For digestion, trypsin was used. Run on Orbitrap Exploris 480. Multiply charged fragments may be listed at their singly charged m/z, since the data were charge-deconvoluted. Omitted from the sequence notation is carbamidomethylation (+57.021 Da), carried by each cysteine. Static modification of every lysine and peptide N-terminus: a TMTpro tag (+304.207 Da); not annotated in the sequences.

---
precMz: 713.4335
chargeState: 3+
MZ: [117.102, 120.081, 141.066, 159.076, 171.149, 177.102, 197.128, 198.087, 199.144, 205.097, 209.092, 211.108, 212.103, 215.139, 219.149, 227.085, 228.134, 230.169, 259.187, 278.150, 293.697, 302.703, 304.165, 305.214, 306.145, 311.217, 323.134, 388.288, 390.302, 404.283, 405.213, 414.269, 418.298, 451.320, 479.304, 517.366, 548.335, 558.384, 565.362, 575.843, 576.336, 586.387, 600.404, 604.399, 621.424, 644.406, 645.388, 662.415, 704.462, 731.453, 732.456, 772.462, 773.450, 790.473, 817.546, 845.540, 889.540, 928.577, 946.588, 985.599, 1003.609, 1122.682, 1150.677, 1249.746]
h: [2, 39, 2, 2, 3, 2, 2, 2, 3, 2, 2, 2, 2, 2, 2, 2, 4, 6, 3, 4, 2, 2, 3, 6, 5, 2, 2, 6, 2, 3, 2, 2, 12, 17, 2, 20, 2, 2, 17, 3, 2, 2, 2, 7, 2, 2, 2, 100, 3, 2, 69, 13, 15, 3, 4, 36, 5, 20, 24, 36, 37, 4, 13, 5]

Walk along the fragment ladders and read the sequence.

The 3+ precursor at m/z 713.4335 corresponds to a neutral mass of 2137.279 Da.

y ions: C-terminus first, starting mass water plus a proton (19.018):
y1 451.320: +432.302 = K(+304.21)
y2 565.362: +114.042 = N
y3 662.415: +97.053 = P
y4 790.473: +128.058 = Q
y5 889.540: +99.067 = V
MH+ exceeds the last y ion by 1248.75, corresponding to a gap that this step does not resolve

b series, N-terminal end first, starting from the mass of a proton (1.007):
b1 418.298: +417.291 = L/I with the terminal +304.21
b2 517.366: +99.068 = V
b3 604.399: +87.033 = S
b4 732.456: +128.057 = Q
b5 845.540: +113.084 = L/I
b6 946.588: +101.048 = T
b7 1003.609: +57.021 = G
b8 1150.677: +147.068 = F
b9 1249.746: +99.069 = V

This spectrum was matched to LVSQITGFVVQPNK, which has a computed mass of 2137.276 Da. These steps cannot tell L from I.

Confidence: firm
Peak annotations:
y3 662.415
b4 732.456
immonium F 120.081
b7 1003.609
b7-H2O 985.599
b5 845.540
b6 946.588
b6-H2O 928.577
b2 517.366
y2 565.362
y1 451.320
y4-NH3 773.450
y4-H2O 772.462
b8 1150.677
b1 418.298
b3 604.399
cleaved tag 305.214
y5 889.540
b9 1249.746
int. TGF 306.145
a8 1122.682
a5 817.546
int. VQ 228.134
y4 790.473
int. VV-CO 171.149
int. VV 199.144
a4 704.462
int. GFV 304.165
b3-H2O 586.387
y3-NH3 645.388
int. PN 212.103
int. IT 215.139
int. GF-CO 177.102
int. IT-H2O 197.128
a1 390.302
y3-H2O 644.406
int. TG 159.076
y2-NH3 548.335
int. GF 205.097
int. TGFV 405.213
int. TG-H2O 141.066